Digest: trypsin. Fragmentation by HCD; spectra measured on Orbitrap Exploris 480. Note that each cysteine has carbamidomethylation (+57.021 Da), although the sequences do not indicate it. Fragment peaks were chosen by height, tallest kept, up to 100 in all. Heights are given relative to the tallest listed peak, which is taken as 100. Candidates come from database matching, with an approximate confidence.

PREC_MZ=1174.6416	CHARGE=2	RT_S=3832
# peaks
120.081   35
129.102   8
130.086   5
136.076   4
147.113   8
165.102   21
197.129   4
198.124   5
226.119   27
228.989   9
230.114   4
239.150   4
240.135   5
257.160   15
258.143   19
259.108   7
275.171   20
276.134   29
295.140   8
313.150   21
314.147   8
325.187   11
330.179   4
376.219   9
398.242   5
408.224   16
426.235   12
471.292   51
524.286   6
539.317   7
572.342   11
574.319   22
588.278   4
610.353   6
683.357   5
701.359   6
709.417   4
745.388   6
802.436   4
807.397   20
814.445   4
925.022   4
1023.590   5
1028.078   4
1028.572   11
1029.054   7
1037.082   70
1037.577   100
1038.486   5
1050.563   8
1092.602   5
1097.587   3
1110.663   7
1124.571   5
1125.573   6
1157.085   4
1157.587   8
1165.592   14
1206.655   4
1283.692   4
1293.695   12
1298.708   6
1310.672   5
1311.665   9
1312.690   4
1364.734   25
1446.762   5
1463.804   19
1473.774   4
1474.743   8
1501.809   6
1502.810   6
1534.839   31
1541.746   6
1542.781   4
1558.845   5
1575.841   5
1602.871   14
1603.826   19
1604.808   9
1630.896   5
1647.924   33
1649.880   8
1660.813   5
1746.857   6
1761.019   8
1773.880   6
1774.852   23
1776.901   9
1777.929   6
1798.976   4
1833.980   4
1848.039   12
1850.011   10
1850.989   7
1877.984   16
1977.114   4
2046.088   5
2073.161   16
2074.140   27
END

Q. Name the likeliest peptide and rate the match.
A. FQPQSILAVASRPYAFTPVQK
Match confidence: 99%
Not ruled out: none

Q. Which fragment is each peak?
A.
* 120.081 = imm(F)
* 129.102 = y1-H2O
* 130.086 = y1-NH3
* 136.076 = imm(Y)
* 147.113 = y1
* 197.129 = int. PV
* 198.124 = int. QP-CO
* 226.119 = int. QP
* 257.160 = y2-H2O
* 258.143 = y2-NH3
* 259.108 = b2-NH3
* 275.171 = y2
* 276.134 = b2
* 295.140 = int. PQS-H2O
* 313.150 = int. PQS
* 325.187 = int. PVQ
* 426.235 = int. PQSI
* 471.292 = y4
* 539.317 = int. PQSIL
* 572.342 = y5
* 588.278 = b5
* 610.353 = int. PQSILA
* 683.357 = b6-H2O
* 701.359 = b6
* 814.445 = b7
* 1028.078 = y19-H2O++
* 1029.054 = b19-NH3++
* 1037.082 = y19++
* 1037.577 = y19++ iso1
* 1050.563 = y9
* 1206.655 = y10
* 1293.695 = y11
* 1298.708 = b12
* 1364.734 = y12
* 1446.762 = y13-NH3
* 1463.804 = y13
* 1534.839 = y14
* 1558.845 = b14
* 1630.896 = y15-NH3
* 1647.924 = y15
* 1761.019 = y16
* 1848.039 = y17
* 1877.984 = b17
* 2073.161 = y19

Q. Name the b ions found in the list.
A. b2, b5, b6, b7, b12, b14 and b17.

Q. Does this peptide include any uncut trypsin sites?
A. No missed sites.